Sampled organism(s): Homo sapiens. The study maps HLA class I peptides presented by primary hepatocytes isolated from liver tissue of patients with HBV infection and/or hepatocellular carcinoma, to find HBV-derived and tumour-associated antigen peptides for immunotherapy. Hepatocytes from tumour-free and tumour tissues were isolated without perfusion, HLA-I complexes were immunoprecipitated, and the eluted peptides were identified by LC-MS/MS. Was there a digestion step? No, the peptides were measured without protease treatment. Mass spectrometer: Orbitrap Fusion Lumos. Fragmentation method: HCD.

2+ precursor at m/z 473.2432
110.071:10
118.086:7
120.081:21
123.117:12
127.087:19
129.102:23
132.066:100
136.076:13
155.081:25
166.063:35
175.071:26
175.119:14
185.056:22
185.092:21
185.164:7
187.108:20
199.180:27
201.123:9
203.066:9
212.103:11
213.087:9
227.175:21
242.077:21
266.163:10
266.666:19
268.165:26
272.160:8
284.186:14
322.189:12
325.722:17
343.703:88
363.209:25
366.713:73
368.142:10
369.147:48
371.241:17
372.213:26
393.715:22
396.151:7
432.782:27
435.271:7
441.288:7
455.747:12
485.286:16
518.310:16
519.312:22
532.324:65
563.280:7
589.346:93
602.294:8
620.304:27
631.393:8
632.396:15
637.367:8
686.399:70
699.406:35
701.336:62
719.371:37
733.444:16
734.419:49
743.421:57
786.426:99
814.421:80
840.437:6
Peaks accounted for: [(175.119, "y1"), (322.189, "y2"), (435.271, "y3"), (532.324, "y4"), (266.666, "y4^2+"), (589.346, "y5"), (686.399, "y6"), (343.703, "y6^2+"), (743.421, "y7"), (372.213, "y7^2+"), (203.066, "b2"), (185.056, "b2-18"), (242.077, "b3-18"), (396.151, "b5-18"), (175.071, "a2"), (212.103, "int. GPG"), (268.165, "int. GPL"), (120.081, "immonium F")]
First choice: DSGPGPLFR
Confidence: very high
Not ruled out: none
PTMs: none | Elemental formula: C42H64N12O13 | Cleavages seen: 7 of 8 | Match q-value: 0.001 | Protein match: Matrix metalloproteinase-19 (MMP19, Q99542) | Organism: Homo sapiens | Residues whose order the peaks leave open: D1-S2